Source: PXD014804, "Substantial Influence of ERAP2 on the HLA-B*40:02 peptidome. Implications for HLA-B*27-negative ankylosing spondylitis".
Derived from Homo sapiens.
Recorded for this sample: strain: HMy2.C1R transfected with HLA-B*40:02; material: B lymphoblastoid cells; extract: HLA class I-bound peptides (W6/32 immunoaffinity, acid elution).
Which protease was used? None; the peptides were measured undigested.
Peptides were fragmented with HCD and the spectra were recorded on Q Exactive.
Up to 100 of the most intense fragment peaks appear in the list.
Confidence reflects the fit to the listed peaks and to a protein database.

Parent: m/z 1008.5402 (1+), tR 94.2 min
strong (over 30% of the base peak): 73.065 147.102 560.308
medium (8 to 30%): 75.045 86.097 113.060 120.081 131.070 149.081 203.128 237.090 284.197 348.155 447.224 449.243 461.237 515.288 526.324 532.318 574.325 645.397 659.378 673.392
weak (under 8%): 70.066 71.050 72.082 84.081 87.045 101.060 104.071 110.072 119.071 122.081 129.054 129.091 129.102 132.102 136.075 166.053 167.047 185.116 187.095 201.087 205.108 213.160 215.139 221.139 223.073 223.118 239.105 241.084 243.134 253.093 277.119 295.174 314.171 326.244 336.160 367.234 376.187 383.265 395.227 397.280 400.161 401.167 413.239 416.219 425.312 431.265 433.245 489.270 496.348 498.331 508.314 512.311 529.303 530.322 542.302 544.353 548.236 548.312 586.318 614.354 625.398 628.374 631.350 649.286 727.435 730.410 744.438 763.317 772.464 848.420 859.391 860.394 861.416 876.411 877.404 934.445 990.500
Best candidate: FEALVLVAM[+15.9949] - near certain
PTMs: oxidation on M9
Chemical formula: C47H77N9O13S
Calculated mass: 1007.5362 Da
Mass error: -3.2 ppm
Intensity explained: 32%
Bonds covered: 7 of 8
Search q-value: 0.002
Taxon: Homo sapiens
Observed mass: 1007.533 Da
Residues the ladder does not order: F1-E2
Assigned peaks:
mz,ion
166.053,y1
237.090,y2
336.160,y3
449.243,y4
548.312,y5
277.119,b2
348.155,b3
461.237,b4
560.308,b5
673.392,b6
772.464,b7
542.302,b5-H2O
433.245,a4
645.397,a6
284.197,internal ALV
314.171,internal EAL
326.244,internal LVL
383.265,internal VLVA
397.280,internal ALVL
413.239,internal EALV
425.312,internal LVLV
72.082,immonium V
86.097,immonium L/I
120.081,immonium F